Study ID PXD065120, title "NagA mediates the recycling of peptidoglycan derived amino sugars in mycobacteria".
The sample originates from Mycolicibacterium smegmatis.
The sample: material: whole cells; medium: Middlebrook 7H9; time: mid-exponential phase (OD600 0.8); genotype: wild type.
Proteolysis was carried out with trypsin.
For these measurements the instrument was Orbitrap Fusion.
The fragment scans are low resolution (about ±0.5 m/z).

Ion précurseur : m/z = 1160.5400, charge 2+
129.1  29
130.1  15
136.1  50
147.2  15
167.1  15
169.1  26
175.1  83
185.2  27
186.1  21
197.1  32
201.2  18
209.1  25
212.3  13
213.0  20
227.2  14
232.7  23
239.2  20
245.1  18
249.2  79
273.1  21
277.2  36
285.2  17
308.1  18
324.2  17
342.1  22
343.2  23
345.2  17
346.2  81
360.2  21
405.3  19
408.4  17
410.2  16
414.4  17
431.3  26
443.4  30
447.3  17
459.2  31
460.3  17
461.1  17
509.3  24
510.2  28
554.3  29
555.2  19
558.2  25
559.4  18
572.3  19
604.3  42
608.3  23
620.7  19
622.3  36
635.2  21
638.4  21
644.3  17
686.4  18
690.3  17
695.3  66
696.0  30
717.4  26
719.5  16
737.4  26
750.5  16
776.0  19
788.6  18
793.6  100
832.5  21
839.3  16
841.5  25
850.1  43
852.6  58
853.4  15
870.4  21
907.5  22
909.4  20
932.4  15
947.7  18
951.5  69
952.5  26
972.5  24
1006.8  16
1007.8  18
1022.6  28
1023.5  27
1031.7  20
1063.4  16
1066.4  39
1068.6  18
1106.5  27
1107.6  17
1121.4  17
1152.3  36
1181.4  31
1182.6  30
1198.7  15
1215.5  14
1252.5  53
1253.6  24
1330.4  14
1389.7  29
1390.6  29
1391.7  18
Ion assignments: 175.1 y1 | 249.2 a2 | 277.2 b2 | 360.2 b3-H2O | 604.3 b5-H2O | 608.3 y5 | 622.3 b5 | 695.3 y12++ | 717.4 b6-H2O | 737.4 y6 | 793.6 y14++ | 832.5 b7 | 850.1 y15++ | 907.5 y16++ | 951.5 y8 | 952.5 y8 isotope | 1022.6 y18++ | 1066.4 y9 | 1068.6 b9 | 1181.4 y10 | 1252.5 y11 | 1253.6 y11 isotope | 1389.7 y12 | 1390.6 y12 isotope
Peptide matches:
#1 YLTEDLPVHADDLTEFNGDR - 0.99
Modifications: none | Error: -0.0 ppm | Intensity explained: 37% | Backbone bonds with an ion: 13 of 19 | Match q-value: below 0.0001 | Taxon: Mycolicibacterium smegmatis | Neutral mass: 2319.065 Da | Residues whose order the peaks leave open: Y1-L2, T3-E4, L13-T14, F16-D19